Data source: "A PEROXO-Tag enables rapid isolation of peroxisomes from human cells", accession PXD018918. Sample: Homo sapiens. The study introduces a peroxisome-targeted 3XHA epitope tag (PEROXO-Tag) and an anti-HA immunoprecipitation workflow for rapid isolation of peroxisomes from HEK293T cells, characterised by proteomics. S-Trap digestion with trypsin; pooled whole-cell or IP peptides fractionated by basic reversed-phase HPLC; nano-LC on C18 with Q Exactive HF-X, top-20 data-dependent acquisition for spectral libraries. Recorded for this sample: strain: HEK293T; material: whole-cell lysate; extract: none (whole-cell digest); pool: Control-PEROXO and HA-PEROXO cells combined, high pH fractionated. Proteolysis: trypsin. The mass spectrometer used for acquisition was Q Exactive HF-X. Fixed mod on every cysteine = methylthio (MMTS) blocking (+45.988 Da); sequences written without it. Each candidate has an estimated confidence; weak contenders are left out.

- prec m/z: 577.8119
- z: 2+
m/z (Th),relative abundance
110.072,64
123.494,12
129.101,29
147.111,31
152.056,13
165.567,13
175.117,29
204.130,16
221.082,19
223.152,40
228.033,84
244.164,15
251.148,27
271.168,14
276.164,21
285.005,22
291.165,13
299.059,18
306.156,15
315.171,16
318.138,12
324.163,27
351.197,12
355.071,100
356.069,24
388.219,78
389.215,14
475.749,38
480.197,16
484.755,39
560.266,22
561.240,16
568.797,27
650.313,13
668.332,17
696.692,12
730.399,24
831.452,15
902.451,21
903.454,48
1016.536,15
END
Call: SVHTATAVPSGK
Confidence: 99%
Monoisotopic mass: 1153.6091 Da; Mass error: +0.1 ppm; Cleavages seen: 8 of 11; From protein: DNA polymerase alpha catalytic subunit (POLA1, P09884); Residues: 195-206; Taxon: Homo sapiens; Observed mass: 1153.609 Da; Termini: one end was not made by the enzyme; Stretches of unproven order: S1-V2, A5-A7
Fragment ions:
- 147.111: y1 +K
- 204.130: y2 +G
- 291.165: y3 +S
- 388.219: y4 +P
- 730.399: y8
- 831.452: y9 +T
- 484.755: y10²⁺ +H
- 324.163: b3 +SVH
- 668.332: b7
- 129.101: y1-H2O
- 475.749: y10-H2O²⁺
- 306.156: b3-H2O
- 650.313: b7-H2O
- 568.797: parent-H2O²⁺
- 110.072: imm(H)